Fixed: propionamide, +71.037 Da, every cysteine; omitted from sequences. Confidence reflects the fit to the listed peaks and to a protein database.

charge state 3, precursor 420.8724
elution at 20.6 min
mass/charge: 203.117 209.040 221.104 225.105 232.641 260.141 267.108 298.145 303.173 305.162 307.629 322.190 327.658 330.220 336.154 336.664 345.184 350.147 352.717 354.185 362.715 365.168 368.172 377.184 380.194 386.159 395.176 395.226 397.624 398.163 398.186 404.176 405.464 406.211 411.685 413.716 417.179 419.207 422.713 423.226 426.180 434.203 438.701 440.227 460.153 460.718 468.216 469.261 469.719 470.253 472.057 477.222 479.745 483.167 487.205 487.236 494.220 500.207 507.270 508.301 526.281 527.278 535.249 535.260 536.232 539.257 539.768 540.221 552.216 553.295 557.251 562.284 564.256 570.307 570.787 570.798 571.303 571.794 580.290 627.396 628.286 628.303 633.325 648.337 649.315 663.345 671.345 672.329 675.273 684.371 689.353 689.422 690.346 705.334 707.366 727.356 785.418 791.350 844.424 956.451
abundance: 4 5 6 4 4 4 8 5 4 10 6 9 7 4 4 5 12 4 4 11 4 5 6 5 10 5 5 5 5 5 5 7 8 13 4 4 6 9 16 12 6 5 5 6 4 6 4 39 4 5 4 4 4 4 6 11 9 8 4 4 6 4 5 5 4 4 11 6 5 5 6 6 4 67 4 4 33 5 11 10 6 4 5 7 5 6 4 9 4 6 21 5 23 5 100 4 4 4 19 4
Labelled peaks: 322.190 (y2 +FR), 469.261 (y3 +F), 570.307 (y4 +T), 707.366 (y5 +H), 354.185 (y5^2), 844.424 (y6 +H), 422.713 (y6^2), 487.236 (y7^2 +E), 417.179 (b3 +CIE), 305.162 (y2-NH3), 689.353 (y5-H2O), 690.346 (y5-NH3), 345.184 (y5-H2O^2), 413.716 (y6-H2O^2), 956.451 (y7-NH3), 535.260 (y8-NH3^2), 536.232 (b4-H2O), 260.141 (a2), 267.108 (internal EH), 380.194 (internal IEH)
Rank 1: CIEHHTFFR [99%]
Modified residues: only the fixed ones
Theoretical neutral mass: 1259.5870 Da
Share of listed intensity explained: 45%
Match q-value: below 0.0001
Species: Homo sapiens
Precursor neutral mass: 1259.595 Da
Cleavage: one end was not made by the enzyme

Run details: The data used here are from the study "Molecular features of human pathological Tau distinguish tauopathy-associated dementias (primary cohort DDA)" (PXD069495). This one is from Homo sapiens. Proteolytic enzyme: trypsin. MS/MS acquired on timsTOF Pro.